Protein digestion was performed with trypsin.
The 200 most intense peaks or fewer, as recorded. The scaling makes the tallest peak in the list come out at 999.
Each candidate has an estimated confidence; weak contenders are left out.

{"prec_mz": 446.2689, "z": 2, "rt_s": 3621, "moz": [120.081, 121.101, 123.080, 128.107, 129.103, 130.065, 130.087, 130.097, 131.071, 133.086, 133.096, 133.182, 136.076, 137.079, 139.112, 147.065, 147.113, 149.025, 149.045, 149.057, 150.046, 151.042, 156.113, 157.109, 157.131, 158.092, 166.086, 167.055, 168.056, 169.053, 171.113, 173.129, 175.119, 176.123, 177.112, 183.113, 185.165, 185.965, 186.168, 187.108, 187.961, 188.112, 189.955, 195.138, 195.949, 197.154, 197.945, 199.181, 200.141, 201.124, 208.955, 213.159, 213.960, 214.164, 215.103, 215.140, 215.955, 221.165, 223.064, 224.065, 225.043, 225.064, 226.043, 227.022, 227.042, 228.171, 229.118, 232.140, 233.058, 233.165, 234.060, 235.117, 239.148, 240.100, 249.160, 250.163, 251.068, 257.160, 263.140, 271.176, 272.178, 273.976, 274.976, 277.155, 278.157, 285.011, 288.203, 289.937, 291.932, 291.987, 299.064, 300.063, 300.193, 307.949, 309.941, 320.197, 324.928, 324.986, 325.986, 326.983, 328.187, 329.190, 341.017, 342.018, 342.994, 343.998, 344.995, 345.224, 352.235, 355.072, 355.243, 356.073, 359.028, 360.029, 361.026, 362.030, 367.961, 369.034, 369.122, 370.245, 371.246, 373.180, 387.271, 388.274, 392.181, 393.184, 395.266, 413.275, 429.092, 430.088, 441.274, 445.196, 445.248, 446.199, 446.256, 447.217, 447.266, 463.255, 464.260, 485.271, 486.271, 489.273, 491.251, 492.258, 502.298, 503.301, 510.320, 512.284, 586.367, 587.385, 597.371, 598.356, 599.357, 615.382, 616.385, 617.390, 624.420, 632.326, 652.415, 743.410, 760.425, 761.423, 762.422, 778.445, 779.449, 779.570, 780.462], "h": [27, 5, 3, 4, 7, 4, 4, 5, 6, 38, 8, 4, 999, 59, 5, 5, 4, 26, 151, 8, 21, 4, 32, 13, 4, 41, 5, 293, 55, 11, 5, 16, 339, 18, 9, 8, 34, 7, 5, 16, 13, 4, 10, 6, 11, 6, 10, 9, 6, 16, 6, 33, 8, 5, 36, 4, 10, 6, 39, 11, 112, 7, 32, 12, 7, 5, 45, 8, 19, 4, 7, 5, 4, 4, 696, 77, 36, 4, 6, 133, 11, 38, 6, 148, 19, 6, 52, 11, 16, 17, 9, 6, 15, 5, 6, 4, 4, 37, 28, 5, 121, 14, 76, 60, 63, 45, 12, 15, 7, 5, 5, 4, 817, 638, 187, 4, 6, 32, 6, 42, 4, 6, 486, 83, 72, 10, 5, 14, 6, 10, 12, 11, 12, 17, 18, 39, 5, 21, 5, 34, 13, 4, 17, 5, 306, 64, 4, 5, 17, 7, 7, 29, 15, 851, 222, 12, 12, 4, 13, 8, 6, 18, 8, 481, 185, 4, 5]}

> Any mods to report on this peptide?
No.

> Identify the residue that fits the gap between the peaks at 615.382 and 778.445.
The spacing comes out at 163.063. That corresponds to tyrosine (Y), residue mass 163.063.

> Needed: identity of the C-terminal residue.
Residue: arginine (R).

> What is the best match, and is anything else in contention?
IYLDVIR, 99%

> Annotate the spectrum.
136.08 immonium Y | 615.38 y5+ | 249.16 a2+ | 387.27 y3+ | 778.45 y6+ | 175.12 y1+ | 502.30 y4+ | 616.39 y5+ isotope | 779.45 y6+ isotope | 277.16 b2+ | 271.18 y2-NH3+ | 328.19 int. LDV | 388.27 y3+ isotope | 250.16 a2+ isotope | 392.18 int. YLD | 503.30 y4+ isotope | 137.08 immonium Y isotope | 288.20 y2+ | 229.12 int. LD | 370.25 y3-NH3+ | 158.09 y1-NH3+ | 215.10 int. DV | 185.17 int. VI-CO | 485.27 y4-NH3+ | 213.16 int. VI | 598.36 y5-NH3+ | 278.16 b2+ isotope | 761.42 y6-NH3+ | 176.12 y1+ isotope | 491.25 int. YLDV | 201.12 int. LD-CO | 187.11 int. DV-CO | 599.36 y5-NH3+ isotope | 329.19 int. LDV isotope | 157.11 y1-H2O+ | 486.27 y4-NH3+ isotope | 441.27 int. LDVI | 617.39 y5+ 2nd isotope | 272.18 y2-NH3+ isotope | 393.18 int. YLD isotope | 762.42 y6-NH3+ isotope | 597.37 y5-H2O+ | 186.17 int. VI-CO isotope | 214.16 int. VI isotope | 492.26 int. YLDV isotope | 188.11 int. DV-CO isotope | 371.25 y3-NH3+ isotope

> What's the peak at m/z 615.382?
m/z 615.382 is due to y5+, that is, the last 5 residues (LDVIR), charge 1+.

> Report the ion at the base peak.
Peak m/z 136.076 -> immonium Y: the immonium ion of tyrosine.